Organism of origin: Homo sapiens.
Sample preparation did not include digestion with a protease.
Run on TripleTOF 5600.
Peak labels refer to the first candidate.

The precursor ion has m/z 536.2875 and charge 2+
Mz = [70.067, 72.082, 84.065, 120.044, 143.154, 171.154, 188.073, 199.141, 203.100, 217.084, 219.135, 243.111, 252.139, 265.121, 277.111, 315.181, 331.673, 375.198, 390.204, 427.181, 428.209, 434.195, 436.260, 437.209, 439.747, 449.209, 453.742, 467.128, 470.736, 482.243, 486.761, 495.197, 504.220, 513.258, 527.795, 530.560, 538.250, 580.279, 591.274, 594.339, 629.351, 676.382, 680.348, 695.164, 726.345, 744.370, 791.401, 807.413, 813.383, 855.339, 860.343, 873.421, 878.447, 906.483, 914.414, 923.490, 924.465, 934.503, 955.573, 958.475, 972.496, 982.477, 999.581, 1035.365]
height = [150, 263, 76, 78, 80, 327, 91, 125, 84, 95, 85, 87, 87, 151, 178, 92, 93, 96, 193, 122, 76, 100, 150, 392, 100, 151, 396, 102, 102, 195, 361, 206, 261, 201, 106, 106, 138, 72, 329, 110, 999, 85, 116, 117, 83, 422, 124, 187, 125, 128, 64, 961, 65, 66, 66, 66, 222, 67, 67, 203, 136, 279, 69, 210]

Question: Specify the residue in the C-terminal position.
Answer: F, that is, phenylalanine.

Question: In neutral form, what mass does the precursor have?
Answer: M = (m/z − 1.00728) × 2 = 1070.560 Da.

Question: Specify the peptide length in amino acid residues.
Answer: A total of 9 residues.

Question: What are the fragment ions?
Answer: 629.351 y5, 315.181 y5^2, 744.370 y6 +D, 873.421 y7 +E, 437.209 y7^2, 972.496 y8 +V, 199.141 b2 +VV, 580.279 b5 +EDH, 807.413 b7 +RA, 906.483 b8 +V, 453.742 b8^2, 428.209 y7-18^2, 72.082 imm V

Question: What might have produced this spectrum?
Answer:
1. VVEDHRAVF [confident]

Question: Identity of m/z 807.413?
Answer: Ion b7 is the peak at m/z 807.413: the first 7 residues (VVEDHRA), charge 1+.